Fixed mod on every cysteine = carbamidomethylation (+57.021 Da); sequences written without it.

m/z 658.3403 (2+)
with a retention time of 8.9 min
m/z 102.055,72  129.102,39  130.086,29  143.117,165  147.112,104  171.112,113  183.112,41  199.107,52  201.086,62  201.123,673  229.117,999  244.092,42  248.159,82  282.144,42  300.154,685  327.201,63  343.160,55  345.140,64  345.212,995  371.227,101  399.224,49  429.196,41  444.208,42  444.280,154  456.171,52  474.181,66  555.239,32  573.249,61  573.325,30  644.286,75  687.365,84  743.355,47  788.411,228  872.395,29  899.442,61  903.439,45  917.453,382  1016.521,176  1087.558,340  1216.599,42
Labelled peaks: 147.112 y1 +K; 248.159 y2 +T; 345.212 y3 +P; 444.280 y4 +V; 573.325 y5 +E; 687.365 y6 +N; 788.411 y7 +T; 917.453 y8 +E; 1016.521 y9 +V; 1087.558 y10 +A; 1216.599 y11 +E; 229.117 b2 +VE; 300.154 b3 +A; 399.224 b4 +V; 743.355 b7 +ETN; 872.395 b8 +E; 129.102 y1-18; 130.086 y1-17; 327.201 y3-18; 899.442 y8-18; 282.144 b3-18; 201.123 a2; 371.227 a4; 143.117 int. AV-28; 171.112 int. AV; 199.107 int. PT; 201.086 int. EA; 244.092 int. NE; 343.160 int. NEV; 345.140 int. ETN; 429.196 int. EAVE; 444.208 int. VETN; 474.181 int. ETNE; 102.055 E immonium
What it could be:
#1 VEAVETNEVPTK, high
Modified residues: none
Elemental formula: C56H94N14O22
Precursor error: -0.5 ppm
Share of listed intensity explained: 95%
Backbone bonds with an ion: 11 of 11
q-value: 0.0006
Observed mass: 1314.666 Da
Residues whose order the peaks leave open: none

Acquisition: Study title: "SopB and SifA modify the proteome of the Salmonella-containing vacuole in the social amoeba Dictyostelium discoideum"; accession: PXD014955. Organisms in this study: Dictyostelium discoideum and Salmonella enterica subsp. enterica serovar Typhimurium str. 14028S. Conditions of this sample: fraction: gel slice 4. The digestion used trypsin. Acquired on Q Exactive with HCD.